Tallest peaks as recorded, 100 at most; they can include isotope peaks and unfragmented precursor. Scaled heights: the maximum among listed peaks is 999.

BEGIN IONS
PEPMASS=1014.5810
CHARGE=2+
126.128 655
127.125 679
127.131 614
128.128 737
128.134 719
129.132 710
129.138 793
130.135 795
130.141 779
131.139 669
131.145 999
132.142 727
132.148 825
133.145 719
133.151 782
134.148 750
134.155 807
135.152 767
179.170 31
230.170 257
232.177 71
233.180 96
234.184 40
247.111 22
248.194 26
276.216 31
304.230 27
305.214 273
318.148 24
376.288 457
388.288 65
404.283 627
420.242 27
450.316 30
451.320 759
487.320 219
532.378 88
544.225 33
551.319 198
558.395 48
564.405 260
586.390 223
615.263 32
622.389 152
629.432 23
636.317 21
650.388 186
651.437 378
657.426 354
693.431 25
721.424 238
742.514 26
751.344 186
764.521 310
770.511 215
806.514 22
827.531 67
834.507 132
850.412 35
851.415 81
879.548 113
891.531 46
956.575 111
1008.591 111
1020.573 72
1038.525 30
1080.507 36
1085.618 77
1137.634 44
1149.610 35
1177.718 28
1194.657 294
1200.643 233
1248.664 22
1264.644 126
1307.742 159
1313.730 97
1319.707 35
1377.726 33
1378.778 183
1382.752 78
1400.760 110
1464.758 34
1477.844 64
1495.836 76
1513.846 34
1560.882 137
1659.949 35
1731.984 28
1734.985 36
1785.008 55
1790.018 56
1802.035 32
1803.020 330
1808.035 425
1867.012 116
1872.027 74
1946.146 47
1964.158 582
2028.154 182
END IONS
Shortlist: {"(tmtpro)-VM(ox)VALGEEDLSIK(tmtpro)": 0.99}
Mods: a TMTpro tag on the N-terminus, oxidation on M2 and a TMTpro tag on K13
Molecular formula: C77[13C]14H156N16[15N]4O28S
Bond coverage: 12 of 12
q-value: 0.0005
Neutral mass: 2027.147 Da
Residues the ladder does not order: none
Peak labels: y1 451.320 | y2 564.405 | y3 651.437 | y4 764.521 | y5 879.548 | y6 1008.591 | y7 1137.634 | y8 1194.657 | y9 1307.742 | y10 1378.778 | y11 1477.844 | b1 404.283 | b2 551.319 | b3 650.388 | b4 721.424 | b5 834.507 | b6 891.531 | b7 1020.573 | b8 1149.610 | b9 1264.644 | b10 1377.726 | b11 1464.758 | y12-CH4SO 1560.882 | b2-CH4SO 487.320 | b3-CH4SO 586.390 | b4-CH4SO 657.426 | b5-CH4SO 770.511 | b6-CH4SO 827.531 | b7-CH4SO 956.575 | b8-CH4SO 1085.618 | b9-CH4SO 1200.643 | b10-CH4SO 1313.730 | b11-CH4SO 1400.760 | b12-CH4SO 1513.846 | a1 376.288 | a3 622.389 | a4 693.431 | a5 806.514 | p 2028.154 | int. M(ox)V 247.111 | int. M(ox)VA 318.148 | cleaved tag 305.214 | tag reporter 126.128 | tag reporter 127.125 | tag reporter 127.131 | tag reporter 128.128 | tag reporter 128.134 | tag reporter 129.132 | tag reporter 129.138 | tag reporter 130.135 | tag reporter 130.141 | tag reporter 131.139 | tag reporter 131.145 | tag reporter 132.142 | tag reporter 132.148 | tag reporter 133.145 | tag reporter 133.151 | tag reporter 134.148 | tag reporter 134.155 | tag reporter 135.152

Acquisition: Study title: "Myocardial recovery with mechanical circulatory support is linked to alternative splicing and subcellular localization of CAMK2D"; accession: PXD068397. The sample derives from Homo sapiens. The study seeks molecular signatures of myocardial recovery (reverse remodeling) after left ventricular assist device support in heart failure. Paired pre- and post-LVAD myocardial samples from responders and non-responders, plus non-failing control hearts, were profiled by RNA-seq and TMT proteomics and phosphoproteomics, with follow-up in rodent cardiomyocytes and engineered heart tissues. The peptides result from digestion with trypsin. Data acquired on Q Exactive HF-X. Fragment m/z values are singly charged equivalents where a charge could be assigned, and as recorded otherwise.